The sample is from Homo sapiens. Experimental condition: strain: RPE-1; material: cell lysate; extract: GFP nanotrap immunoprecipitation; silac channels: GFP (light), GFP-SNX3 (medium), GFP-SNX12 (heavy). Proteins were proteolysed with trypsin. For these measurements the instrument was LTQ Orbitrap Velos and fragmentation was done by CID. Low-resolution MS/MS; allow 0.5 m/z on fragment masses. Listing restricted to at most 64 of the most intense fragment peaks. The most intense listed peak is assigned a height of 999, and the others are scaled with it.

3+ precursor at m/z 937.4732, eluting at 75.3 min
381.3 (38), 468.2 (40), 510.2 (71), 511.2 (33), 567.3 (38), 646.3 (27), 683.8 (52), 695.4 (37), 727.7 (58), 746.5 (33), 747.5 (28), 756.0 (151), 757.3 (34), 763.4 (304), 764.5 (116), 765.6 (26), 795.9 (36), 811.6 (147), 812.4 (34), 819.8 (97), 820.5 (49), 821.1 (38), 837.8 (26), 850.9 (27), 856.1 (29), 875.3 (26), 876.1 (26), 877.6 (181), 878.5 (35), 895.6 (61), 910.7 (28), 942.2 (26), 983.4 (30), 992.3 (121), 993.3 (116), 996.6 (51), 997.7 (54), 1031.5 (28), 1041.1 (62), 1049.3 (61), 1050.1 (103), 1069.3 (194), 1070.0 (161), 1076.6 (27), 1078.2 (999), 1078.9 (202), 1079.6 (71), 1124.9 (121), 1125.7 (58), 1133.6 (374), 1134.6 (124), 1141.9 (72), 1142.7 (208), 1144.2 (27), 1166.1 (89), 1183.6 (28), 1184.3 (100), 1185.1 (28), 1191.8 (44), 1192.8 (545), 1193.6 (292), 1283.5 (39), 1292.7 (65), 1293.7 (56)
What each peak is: y3+ +ISR[Label:13C(6)] = 381.3 | y4+ +S = 468.2 | y5+ +V = 567.3 | y7+ +PV = 763.4 | y8+ +K[Label:2H(4)] = 895.6 | y9+ +T = 996.6 | y14++ = 727.7 | y15++ +G = 756.0 | y16++ +Q = 819.8 | y18++ +ED = 942.2 | y21++ +GNT = 1078.2 | y23++ +TQ = 1192.8 | y7-NH3+ = 746.5 | y21-H2O++ = 1069.3 | b5-H2O+ = 510.2 | b7-H2O+ = 695.4 | y17++ or y8-H2O+ = 877.6 | y22-NH3++ or y22-H2O++ = 1133.6 | b5-H2O+ isotope = 511.2 | y7+ isotope = 764.5
Likeliest peptide: EPSITQGNTEDQGSGPSETK[Label:2H(4)]PVVSISR[Label:13C(6)] (0.99)
Calculated mass: 2809.3975 Da | Intensity explained: 53% | Cleavages seen: 12 of 26 | Protein's organism: Homo sapiens | Neutral mass: 2809.398 Da | Stretches of unproven order: E1-I4, T5-Q6, G7-T9, E10-D11, S14-E18, P21-V22, I25-R27